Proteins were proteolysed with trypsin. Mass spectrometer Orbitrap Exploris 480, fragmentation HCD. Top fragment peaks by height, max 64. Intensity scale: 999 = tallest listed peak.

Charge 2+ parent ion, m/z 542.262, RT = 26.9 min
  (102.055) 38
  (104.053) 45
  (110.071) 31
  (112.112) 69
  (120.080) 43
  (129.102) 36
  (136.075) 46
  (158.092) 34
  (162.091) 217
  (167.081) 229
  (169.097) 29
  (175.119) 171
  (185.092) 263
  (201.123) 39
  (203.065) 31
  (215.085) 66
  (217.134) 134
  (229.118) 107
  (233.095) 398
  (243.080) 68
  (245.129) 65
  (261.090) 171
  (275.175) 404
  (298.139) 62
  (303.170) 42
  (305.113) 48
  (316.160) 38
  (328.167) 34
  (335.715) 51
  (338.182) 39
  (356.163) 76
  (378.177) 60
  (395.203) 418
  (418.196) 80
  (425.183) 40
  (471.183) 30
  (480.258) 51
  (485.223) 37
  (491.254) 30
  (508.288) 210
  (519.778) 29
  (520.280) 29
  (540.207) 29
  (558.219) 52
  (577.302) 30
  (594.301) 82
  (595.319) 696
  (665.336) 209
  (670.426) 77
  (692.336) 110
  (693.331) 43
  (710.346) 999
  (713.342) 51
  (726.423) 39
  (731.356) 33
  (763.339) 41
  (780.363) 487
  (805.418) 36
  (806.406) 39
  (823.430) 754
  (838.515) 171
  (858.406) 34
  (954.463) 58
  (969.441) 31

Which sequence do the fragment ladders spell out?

A precursor at m/z 542.262 with charge 2+ means a neutral mass of 1082.509 Da.

y ions, from the C-terminus, starting at water plus a proton (19.018):
y1 175.119: +156.101 = R
y2 338.182: +163.063 = Y
y3 395.203: +57.021 = G
y4 508.288: +113.085 = L/I
y5 595.319: +87.031 = S
y6 710.346: +115.027 = D
y7 823.430: +113.084 = L/I
y8 954.463: +131.033 = M
How far from the last y ion to MH+? 129.05 = E

Peptide: EMLDSLGYR | calculated mass: 1082.507 Da. The ladders do not distinguish L from I.

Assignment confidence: 0.99
Fragment annotation: 102.055 [a1], 104.053 [imm. M], 136.075 [imm. Y], 158.092 [y1-17], 175.119 [y1], 201.123 [int. SL], 203.065 [int. DS], 229.118 [int. LD], 233.095 [a2], 243.080 [b2-18], 261.090 [b2], 338.182 [y2], 356.163 [b3-18], 378.177 [y3-17], 395.203 [y3], 508.288 [y4], 558.219 [b5-18], 595.319 [y5], 692.336 [y6-18], 710.346 [y6], 805.418 [y7-18], 806.406 [y7-17], 823.430 [y7], 954.463 [y8]